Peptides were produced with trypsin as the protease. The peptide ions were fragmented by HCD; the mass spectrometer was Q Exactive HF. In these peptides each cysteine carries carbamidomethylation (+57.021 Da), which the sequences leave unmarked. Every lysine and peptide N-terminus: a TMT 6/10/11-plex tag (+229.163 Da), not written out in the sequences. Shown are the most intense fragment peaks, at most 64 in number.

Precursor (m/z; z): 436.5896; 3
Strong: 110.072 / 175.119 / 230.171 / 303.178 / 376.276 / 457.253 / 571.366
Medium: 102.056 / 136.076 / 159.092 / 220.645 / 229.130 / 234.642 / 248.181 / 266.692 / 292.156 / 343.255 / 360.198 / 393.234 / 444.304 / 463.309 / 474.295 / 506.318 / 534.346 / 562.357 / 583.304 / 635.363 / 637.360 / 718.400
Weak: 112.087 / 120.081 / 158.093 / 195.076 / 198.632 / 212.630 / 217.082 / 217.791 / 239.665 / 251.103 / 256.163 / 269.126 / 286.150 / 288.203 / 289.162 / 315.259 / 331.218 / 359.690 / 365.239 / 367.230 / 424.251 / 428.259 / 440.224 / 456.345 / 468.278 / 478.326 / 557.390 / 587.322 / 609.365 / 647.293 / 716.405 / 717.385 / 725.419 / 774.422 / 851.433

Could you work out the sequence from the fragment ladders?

Charge 3+ and m/z 436.5896 put the neutral mass of the precursor at 1306.747 Da.

From the C-terminus, the y series, with water plus one proton (19.018) as its origin:
y1 376.276: +357.258 = K(+229.16)
y2 463.309: +87.033 = S
y3 534.346: +71.037 = A
Intact peptide (MH+) less the final y ion: 773.41 = an open gap

b series, read from the N-terminus, starting from a proton (1.007):
b1 343.255: +342.248 = L/I with the terminal +229.16
b2 474.295: +131.040 = M
b3 637.360: +163.065 = Y
b4 774.422: +137.062 = H
Taking water and the last b ion from MH+ leaves 515.32 = an open gap

The matched peptide reads IMYHASK and has a calculated mass of 1306.747 Da. The steps do not tell L from I, so the letters chosen there are not shown by the ladders.

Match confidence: confident, 99%
Labelled peaks: y_1 = 376.276, y_2 = 463.309, y_3 = 534.346, b_1 = 343.255, b_2 = 474.295, b_3 = 637.360, b_4 = 774.422, a_1 = 315.259, a_3 = 609.365, immonium H = 110.072, immonium Y = 136.076, cleaved tag = 230.171